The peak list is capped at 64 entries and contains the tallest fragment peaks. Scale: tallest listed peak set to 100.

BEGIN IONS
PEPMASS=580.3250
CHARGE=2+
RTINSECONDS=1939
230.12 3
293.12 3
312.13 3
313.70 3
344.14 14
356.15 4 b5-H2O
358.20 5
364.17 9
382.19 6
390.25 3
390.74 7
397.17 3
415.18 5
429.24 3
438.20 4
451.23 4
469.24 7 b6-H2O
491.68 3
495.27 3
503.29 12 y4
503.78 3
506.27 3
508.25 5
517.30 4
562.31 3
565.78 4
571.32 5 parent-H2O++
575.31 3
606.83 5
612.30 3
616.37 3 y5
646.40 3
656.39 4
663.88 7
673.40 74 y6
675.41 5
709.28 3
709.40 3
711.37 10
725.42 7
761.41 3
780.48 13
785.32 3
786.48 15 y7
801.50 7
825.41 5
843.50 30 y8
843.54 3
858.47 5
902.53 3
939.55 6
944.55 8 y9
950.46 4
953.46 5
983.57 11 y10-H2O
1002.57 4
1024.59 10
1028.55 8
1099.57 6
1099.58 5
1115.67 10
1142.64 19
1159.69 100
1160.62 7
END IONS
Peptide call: TGGTGLGLNITR (confident, 99%)
Calculated mass: 1158.6357 Da
Bond coverage: 6 of 11
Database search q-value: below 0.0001
Protein's organism: Caulobacter vibrioides
Stretches of unproven order: T1-G3, N9-R12

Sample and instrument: Biological source: Caulobacter vibrioides NA1000. Enzymatic digestion was performed using trypsin. What were the spectra measured on? timsTOF Pro.